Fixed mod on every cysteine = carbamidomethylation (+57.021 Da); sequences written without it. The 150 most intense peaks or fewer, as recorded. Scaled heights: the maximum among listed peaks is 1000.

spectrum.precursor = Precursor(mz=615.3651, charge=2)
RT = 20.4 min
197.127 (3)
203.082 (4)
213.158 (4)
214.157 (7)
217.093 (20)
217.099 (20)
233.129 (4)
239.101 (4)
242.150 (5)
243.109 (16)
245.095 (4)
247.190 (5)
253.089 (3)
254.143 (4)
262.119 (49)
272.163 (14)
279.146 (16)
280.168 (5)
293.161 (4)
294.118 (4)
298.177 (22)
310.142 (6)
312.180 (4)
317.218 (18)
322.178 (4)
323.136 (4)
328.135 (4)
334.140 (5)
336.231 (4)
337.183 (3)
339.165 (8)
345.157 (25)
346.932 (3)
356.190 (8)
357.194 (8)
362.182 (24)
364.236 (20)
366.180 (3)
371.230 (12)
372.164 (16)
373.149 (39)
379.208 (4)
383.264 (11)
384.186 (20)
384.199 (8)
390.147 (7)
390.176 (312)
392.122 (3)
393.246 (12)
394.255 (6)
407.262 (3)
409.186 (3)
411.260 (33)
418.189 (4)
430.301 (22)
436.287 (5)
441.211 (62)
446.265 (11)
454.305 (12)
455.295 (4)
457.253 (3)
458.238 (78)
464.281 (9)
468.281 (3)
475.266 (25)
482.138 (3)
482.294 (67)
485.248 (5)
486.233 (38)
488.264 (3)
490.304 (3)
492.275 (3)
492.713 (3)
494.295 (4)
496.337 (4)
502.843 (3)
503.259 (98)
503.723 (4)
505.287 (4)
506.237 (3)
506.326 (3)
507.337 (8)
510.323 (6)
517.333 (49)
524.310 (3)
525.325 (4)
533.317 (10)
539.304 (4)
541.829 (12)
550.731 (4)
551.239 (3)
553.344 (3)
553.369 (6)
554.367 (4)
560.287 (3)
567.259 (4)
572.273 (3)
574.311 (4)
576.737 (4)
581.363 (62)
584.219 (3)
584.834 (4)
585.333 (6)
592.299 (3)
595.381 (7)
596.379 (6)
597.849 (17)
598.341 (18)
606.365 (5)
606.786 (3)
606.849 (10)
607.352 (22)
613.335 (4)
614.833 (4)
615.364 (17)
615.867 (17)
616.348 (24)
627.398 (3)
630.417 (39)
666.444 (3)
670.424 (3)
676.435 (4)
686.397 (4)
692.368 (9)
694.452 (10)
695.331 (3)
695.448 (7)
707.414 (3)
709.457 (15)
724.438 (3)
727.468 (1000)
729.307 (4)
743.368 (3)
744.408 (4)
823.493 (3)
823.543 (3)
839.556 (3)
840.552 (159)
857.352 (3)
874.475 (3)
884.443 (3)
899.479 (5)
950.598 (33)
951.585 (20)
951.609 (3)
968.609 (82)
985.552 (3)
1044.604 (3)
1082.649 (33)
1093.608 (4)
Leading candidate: FNQIPLSLAVK
Reliability: 99%
Alternatives: n/a
Modifications: none
Chemical formula: C58H96N14O15
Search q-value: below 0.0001
Protein: Transcription termination/antitermination protein NusA (nusA, B2UQQ4)
Protein positions: 77-87
Taxon: Akkermansia muciniphila
Observed mass: 1228.716 Da
Residues the ladder does not order: A9-K11
Marked peaks: internal-QI = 242.150; internal-NQ = 243.109; b2 = 262.119; internal-PLS = 298.177; y3 = 317.218; internal-NQI = 356.190; a3 = 362.182; y7(2+) = 364.236; internal-SLAV = 371.230; b3-18 = 372.164; b3-17 = 373.149; b3 = 390.176; internal-IPLS = 411.260; y4 = 430.301; a4 = 475.266; internal-PLSLA = 482.294; b4-18 = 485.248; b4-17 = 486.233; b4 = 503.259; y5 = 517.333; y10-17(2+) = 533.317; y10(2+) = 541.829; internal-PLSLAV = 581.363; precursor-17(2+) = 606.849; precursor(2+) = 615.364; precursor(2+) M+1 = 615.867; y6 = 630.417; y7-18 = 709.457; y7 = 727.468; y8 = 840.552; y9-18 = 950.598; y9-17 = 951.585; y9-18 M+1 = 951.609; y9 = 968.609; y10 = 1082.649

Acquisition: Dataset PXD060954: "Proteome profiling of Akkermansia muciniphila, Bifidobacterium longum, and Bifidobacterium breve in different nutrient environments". Material from Akkermansia muciniphila ATCC BAA-835 was analysed. Sample conditions: strain: ATCC BAA-835; treatment: monoculture; medium: BHI base medium; material: cell pellet; time: 24 h. The digestion used trypsin. Spectra were acquired on timsTOF Pro.